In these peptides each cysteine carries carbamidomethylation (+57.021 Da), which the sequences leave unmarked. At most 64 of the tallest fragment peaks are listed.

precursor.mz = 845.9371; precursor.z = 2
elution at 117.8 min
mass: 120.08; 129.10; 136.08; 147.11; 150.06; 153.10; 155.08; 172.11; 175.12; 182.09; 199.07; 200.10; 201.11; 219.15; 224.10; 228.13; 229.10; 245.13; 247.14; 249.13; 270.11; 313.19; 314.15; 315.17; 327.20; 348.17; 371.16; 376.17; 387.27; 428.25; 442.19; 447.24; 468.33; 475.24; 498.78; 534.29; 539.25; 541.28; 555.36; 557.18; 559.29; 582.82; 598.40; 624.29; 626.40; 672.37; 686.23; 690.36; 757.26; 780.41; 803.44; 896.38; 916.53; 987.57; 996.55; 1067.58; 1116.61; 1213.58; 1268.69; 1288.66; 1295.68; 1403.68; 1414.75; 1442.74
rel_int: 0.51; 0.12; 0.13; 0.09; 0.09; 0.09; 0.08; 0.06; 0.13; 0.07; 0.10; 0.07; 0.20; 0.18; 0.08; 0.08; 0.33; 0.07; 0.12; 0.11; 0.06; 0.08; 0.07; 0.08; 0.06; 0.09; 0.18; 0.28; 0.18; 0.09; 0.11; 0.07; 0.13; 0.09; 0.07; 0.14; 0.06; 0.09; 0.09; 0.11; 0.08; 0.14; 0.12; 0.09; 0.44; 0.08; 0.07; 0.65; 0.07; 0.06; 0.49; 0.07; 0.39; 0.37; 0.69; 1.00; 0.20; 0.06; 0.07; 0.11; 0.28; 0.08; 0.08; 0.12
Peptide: RVVISAPSADAPMFVM [99%]
Elemental formula: C75H123N19O21S2
Share of listed intensity explained: 45%
Cleavages seen: 9 of 15
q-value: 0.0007
Peaks accounted for:
  120.08 imm. F
  150.06 y_1
  249.13 y_2
  371.16 internal PSAD
  376.17 internal PMF
  442.19 internal PSADA
  468.33 b_4
  475.24 internal PMFV
  498.78 b_10²⁺
  534.29 b_11²⁺
  539.25 internal PSADAP
  555.36 b_5
  582.82 b_12²⁺
  598.40 a_6
  624.29 y_5
  626.40 b_6
  996.55 b_10
  1067.58 b_11
  1295.68 b_13
  1414.75 a_14
  1442.74 b_14

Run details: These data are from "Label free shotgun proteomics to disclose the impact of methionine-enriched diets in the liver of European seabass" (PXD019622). Sample: Dicentrarchus labrax. Sample details: material: liver; time: 85 days of feeding. Digest: trypsin. MS/MS acquired on Q Exactive.